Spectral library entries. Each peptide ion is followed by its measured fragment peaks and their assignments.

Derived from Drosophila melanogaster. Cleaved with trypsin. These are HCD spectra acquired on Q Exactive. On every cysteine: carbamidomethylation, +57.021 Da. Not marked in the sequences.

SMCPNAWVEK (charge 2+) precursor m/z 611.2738
102.055  86 "immonium E" | 110.072  88 | 110.916  72
116.017  119 | 120.081  104 | 129.103  327 "y(1)-H2O"
130.086  100 "y(1)-NH3" | 133.043  999 "immonium C(cam)" | 133.552  59
136.075  243 | 143.070  88 | 143.081  907
147.113  256 "y(1)" | 155.996  59 | 159.092  95 "immonium W"
174.336  64 | 191.085  497 "a(2)" | 212.103  191
219.080  106 "b(2)" | 221.128  115 | 240.133  88
244.165  67 | 255.145  70 | 258.144  118 "y(2)-H2O"
272.129  70 | 276.154  152 "y(2)" | 283.139  447 "internal PNA"
285.009  93 | 303.757  231 | 356.072  58
375.222  165 "y(3)" | 379.112  80 "b(3)" | 441.223  164
452.424  65 | 469.218  176 "internal PNAW" | 561.298  115 "y(4)"
601.256  68 | 629.253  70 | 843.430  204 "y(7)"
Probability: 99%